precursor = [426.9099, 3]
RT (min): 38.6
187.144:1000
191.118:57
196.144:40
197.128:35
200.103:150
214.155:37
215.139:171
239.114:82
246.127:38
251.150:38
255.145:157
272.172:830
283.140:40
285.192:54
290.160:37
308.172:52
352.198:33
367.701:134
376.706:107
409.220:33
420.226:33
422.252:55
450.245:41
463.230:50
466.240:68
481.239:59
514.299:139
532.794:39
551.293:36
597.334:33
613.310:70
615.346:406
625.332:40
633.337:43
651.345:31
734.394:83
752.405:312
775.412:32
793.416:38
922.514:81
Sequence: TLAAGLHTLEPR
Certainty: almost certain
Could also be: none found
Mods: none; Elemental formula: C56H95N17O17; Mass error: -1.0 ppm; Backbone bonds with an ion: 6 of 11; From protein: Long-chain-fatty-acid-CoA ligase (LMXM_01_0520, E9AJD9); Protein positions: 303-314; Protein's organism: Leishmania mexicana; Order taken from the database: T1-L2, G5-L6, L9-E10, P11-R12
Fragment annotation: a2 = 187.144, b2-H2O = 197.128, internal AAG = 200.103, b2 = 215.139, internal HT = 239.114, internal LH = 251.150, y2-NH3 = 255.145, y2 = 272.172, internal GLH = 308.172, internal LHT = 352.198, y6-H2O^2 = 367.701, y6^2 = 376.706, internal GLHT = 409.220, internal HTLE = 481.239, y4 = 514.299, y10^2 = 532.794, y5-H2O = 597.334, y5 = 615.346, y6-H2O = 734.394, y6 = 752.405, y8 = 922.514

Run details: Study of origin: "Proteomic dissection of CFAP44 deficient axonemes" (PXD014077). Organism(s): Leishmania mexicana MHOM/GT/2001/U1103. Experimental condition: strain: MHOM/GT/2001/U1103 Cas9 T7; material: flagellar skeletons (axonemes) of promastigotes; genotype: parental (Cas9 T7); extract: detergent- and salt-insoluble flagellar skeleton fraction. Digested with trypsin. The spectra come from Q Exactive, and fragmentation was by HCD.